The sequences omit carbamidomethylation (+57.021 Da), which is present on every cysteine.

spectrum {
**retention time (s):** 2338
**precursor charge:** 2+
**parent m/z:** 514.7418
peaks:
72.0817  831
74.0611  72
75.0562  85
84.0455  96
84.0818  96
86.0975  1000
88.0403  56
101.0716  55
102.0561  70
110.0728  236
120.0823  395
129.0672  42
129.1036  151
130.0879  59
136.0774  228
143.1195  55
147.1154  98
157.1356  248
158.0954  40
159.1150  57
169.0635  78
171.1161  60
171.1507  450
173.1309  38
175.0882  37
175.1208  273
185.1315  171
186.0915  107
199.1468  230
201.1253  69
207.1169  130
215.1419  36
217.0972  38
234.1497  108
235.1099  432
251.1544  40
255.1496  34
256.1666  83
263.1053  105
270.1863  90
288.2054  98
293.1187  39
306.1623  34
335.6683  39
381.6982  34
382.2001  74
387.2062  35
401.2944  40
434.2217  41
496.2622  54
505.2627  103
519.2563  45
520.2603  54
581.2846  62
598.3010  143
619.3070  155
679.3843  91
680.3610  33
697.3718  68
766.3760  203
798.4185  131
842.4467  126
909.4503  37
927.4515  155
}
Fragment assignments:
ion	m/z
y(1) +R	175.1208
y(2) +M	306.1623
y(3) +Q	434.2217
y(4) +A	505.2627
y(5) +N	619.3070
y(6) +F	766.3760
b(2) +DF	263.1053
y(1)-NH3	158.0954
a(1)	88.0403
a(2)	235.1099
Q-NH3 immonium	84.0455
Q immonium	101.0716
F immonium	120.0823
Best match: DFFNAQMR
Conf.: highly likely, 90%
PTMs: none | Formula: C45H65N13O13S | Theoretical neutral mass: 1027.4546 Da | Matched intensity: 23% | Backbone bonds with an ion: 6 of 7 | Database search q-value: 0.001 | From protein: Splicing factor U2AF 65 kDa subunit (U2AF2, P26368) | Species: Homo sapiens | Cleavage: one end was not made by the enzyme

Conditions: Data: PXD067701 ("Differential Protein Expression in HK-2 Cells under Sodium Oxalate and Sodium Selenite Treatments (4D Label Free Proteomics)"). Source species: Homo sapiens. enzyme=trypsin. Measured on Q Exactive (HCD).